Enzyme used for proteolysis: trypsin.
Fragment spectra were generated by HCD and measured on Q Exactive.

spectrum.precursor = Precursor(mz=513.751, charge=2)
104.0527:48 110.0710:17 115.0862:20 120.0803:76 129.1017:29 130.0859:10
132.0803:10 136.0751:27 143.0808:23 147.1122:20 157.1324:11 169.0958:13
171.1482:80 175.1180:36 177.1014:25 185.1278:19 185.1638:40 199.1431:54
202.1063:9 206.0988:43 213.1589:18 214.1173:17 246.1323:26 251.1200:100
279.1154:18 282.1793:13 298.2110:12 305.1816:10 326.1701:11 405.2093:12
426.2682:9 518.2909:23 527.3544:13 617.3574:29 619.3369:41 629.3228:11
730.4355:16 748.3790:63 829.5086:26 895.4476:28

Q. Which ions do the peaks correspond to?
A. 251.1200 -> a2, 120.0803 -> Imm-F, 748.3790 -> y6, 104.0527 -> Imm-M, 619.3369 -> y5, 175.1180 -> y1, 895.4476 -> y7, 518.2909 -> y4, 279.1154 -> b2, 405.2093 -> y3

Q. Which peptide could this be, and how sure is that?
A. {"MFETLTER": 0.99}

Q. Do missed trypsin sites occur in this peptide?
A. No missed cleavages.

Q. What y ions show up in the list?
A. y1, y3, y4, y5, y6 and y7.

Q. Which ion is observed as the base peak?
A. m/z 251.1200 is labelled a2, which refers to the first 2 residues (MF), charge 1+, minus CO.

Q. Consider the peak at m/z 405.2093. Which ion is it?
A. m/z 405.2093 is identified as y3, representing the last 3 residues (TER), charge 1+.